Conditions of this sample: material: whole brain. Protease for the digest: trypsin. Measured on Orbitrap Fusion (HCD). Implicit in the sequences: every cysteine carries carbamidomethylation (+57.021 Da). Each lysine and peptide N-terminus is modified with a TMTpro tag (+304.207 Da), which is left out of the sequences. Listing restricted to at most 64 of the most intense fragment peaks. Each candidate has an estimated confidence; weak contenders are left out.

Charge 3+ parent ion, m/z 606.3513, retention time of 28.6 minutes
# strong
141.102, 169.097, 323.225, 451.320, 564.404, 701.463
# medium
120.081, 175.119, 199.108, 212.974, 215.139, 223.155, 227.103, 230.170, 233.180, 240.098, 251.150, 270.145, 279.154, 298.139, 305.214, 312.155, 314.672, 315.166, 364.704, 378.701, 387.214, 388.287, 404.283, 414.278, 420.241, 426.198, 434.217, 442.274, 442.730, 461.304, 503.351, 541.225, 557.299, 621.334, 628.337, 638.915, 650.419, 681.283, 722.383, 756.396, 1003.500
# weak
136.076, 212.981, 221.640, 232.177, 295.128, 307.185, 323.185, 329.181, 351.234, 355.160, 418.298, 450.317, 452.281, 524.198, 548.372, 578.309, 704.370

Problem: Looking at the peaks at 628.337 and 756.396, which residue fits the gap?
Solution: The gap equals 128.059 and corresponds to glutamine (Q), which has a residue mass of 128.059.

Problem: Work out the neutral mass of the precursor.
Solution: M = (m/z − 1.00728) × 3 = 1816.032 Da.

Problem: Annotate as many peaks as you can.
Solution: 451.320 y1, 564.404 y2, 442.274 b1, 221.640 b1^2+, 557.299 b2, 279.154 b2^2+, 628.337 b3, 314.672 b3^2+, 756.396 b4, 378.701 b4^2+, 442.730 b5^2+, 434.217 b5-NH3^2+, 414.278 a1, 305.214 whole tag

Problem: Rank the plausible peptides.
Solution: HDAQQLQQLK
Chance of being right: 0.90
Also possible: n/a

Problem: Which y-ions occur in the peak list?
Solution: y1 and y2.